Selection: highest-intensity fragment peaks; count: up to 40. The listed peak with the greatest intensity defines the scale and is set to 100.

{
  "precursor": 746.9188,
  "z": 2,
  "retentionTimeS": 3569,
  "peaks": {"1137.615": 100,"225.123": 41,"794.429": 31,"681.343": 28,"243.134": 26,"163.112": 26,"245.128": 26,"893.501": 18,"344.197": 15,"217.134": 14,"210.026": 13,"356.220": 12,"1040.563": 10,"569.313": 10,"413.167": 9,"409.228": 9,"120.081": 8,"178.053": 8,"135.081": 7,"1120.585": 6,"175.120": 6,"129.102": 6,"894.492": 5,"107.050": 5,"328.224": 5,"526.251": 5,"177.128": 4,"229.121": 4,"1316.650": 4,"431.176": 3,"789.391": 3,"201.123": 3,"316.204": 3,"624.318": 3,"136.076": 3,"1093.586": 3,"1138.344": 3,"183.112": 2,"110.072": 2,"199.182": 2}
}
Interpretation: (+42.01)-SLLPFVLGNTPHR - confident
Molecular formula: C69H109N19O18; Calculated monoisotopic mass: 1491.8198 Da; Error: +2.2 ppm; Bond coverage: 9 of 12; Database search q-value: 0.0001; Neutral mass: 1491.823 Da; Residues whose order the peaks leave open: S1-L2, N9-T10, P11-H12
What each peak is: 110.072 imm. H | 120.081 imm. F | 175.120 y1 | 217.134 internal PF-CO | 225.123 b2-H2O | 243.134 b2 | 245.128 internal PF | 328.224 a3 | 344.197 internal PFV | 356.220 b3 | 409.228 y3 | 569.313 y10^2+ | 624.318 y5 | 681.343 y6 | 794.429 y7 | 893.501 y8 | 1040.563 y9 | 1120.585 y10-NH3 | 1137.615 y10

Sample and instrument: Proteolysis: trypsin. Fragmentation was carried out by HCD, with Q Exactive as the instrument.